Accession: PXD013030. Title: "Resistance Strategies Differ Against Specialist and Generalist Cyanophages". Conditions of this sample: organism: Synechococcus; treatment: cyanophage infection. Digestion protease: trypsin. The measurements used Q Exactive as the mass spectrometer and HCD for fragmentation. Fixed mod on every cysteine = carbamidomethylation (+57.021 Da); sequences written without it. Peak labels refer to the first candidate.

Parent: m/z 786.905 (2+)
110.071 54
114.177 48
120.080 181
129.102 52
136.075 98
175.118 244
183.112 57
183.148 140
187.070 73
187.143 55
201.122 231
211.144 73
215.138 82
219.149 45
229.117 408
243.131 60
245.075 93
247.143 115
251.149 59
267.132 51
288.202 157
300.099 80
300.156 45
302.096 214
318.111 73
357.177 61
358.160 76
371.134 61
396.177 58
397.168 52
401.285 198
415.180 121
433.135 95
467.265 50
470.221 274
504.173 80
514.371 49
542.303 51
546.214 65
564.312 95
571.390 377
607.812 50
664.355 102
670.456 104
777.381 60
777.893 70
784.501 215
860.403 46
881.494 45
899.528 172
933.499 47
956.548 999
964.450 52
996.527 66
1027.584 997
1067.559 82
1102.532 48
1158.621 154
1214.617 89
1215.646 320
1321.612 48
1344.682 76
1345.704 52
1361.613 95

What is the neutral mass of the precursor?
Neutral mass: 1571.795 Da; formula: (m/z − 1.00728) × 2.

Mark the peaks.
y1	175.118
y2	288.202
y3	401.285
y4	514.371
y5	571.390
y6	670.456
y7	784.501
y8	899.528
y9	956.548
y10	1027.584
y11	1158.621
y12	1215.646
y13	1344.682
b2	229.117
b3	358.160
b4	415.180
b4-H2O	397.168
a2	201.122
p-H2O(2+)	777.893
EG internal	187.070
DE internal	245.075
EGM-H2O internal	300.099
DEG internal	302.096
EGM internal	318.111
DEGM internal	433.135

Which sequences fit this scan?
{"LDEGMAGDNVGLLLR": 0.99}

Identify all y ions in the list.
y1, y2, y3, y4, y5, y6, y7, y8, y9, y10, y11, y12 and y13.

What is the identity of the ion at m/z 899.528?
The ion y8 accounts for m/z 899.528: the last 8 residues (DNVGLLLR), charge 1+.

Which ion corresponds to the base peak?
Ion: y9. m/z: 956.548. Corresponds to the last 9 residues (GDNVGLLLR), charge 1+.